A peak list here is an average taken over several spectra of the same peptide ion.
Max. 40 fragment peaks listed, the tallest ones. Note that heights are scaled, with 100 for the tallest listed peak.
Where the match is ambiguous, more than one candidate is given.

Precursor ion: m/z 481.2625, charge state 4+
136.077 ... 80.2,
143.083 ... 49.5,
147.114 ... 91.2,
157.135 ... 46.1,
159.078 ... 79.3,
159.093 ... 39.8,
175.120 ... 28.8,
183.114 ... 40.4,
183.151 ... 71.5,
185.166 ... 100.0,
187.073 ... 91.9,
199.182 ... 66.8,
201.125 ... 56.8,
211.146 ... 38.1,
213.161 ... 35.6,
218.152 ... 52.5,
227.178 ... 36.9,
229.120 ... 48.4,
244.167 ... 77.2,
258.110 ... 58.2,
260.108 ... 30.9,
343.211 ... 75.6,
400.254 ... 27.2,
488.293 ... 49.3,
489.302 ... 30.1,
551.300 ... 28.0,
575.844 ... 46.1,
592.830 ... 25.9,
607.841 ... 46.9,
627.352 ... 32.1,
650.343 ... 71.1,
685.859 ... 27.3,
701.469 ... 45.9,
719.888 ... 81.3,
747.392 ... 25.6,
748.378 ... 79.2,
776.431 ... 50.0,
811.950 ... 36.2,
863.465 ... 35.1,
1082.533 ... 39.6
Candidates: {"LDAALGQHQIKWEWVK": "90%"}
Explained intensity: 25%
Cleavages seen: 7 of 15
Protein match: Ribonuclease HI (rnhA, P0A7Y4)
Residues: 107-122
Stretches of unproven order: L1-D2, G6-Q7, H8-K11, W12-V15
Peak assignments:
mz,ion
147.114,y1
159.093,imm. W
201.125,a2
229.120,b2
258.110,int(DAA)
627.352,y9^2
719.888,y11^2
747.392,y5
776.431,y12^2
811.950,y13^2

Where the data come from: Taxon: Escherichia coli. Precursors were fragmented using HCD.